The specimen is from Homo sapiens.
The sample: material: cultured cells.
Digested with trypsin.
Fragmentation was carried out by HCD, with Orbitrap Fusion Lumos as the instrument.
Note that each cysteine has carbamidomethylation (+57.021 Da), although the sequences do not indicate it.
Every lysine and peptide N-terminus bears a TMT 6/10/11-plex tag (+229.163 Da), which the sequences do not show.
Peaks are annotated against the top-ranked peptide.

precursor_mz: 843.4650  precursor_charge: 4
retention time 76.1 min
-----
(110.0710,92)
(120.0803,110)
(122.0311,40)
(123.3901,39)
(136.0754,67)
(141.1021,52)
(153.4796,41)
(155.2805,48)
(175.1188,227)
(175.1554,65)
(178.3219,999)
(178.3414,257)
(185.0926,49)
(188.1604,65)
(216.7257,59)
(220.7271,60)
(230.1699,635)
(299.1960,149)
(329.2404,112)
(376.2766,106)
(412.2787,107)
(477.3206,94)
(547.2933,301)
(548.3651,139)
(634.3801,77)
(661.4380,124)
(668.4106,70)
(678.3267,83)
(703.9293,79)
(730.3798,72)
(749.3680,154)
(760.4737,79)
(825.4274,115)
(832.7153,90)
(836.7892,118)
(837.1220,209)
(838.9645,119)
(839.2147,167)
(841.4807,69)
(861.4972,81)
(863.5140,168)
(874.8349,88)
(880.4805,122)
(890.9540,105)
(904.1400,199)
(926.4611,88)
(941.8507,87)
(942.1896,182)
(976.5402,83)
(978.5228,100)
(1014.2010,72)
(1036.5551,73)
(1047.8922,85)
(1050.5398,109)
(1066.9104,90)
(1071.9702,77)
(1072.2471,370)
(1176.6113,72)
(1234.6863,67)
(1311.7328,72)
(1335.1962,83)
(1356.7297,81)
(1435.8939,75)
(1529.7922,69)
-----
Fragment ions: 376.2766: y1, 477.3206: y2, 548.3651: y3, 661.4380: y4, 863.5140: y6, 668.4106: y8^2, 703.9293: y9^2, 760.4737: y10^2, 861.4972: y12^2, 976.5402: y14^2, 1311.7328: y18^2, 874.8349: y18^3, 942.1896: y20^3, 1014.2010: y22^3, 547.2933: b3, 678.3267: b4, 749.3680: b5, 825.4274: b11^2, 890.9540: b12^2, 926.4611: b13^2, 836.7892: b17^3, 904.1400: b19^3, 941.8507: b20^3, 838.9645: precursor-H2O^4, 839.2147: precursor-NH3^4, 230.1699: cleaved tag, 837.1220: b17^3+i
Best hit: TTDMAPSKETEMALAKDMALATK
Reliability: 99%
Next best: none
PTMs: only the fixed ones; Formula: C134[13C]16H256N30[15N]4O45S3; Mass error: -1.8 ppm; Intensity explained: 46%; Backbone bonds with an ion: 15 of 22; Protein's organism: Homo sapiens; Order not shown by the fragments: T2-D3, P6-E9, T10-E11, K16-D17, M18-A19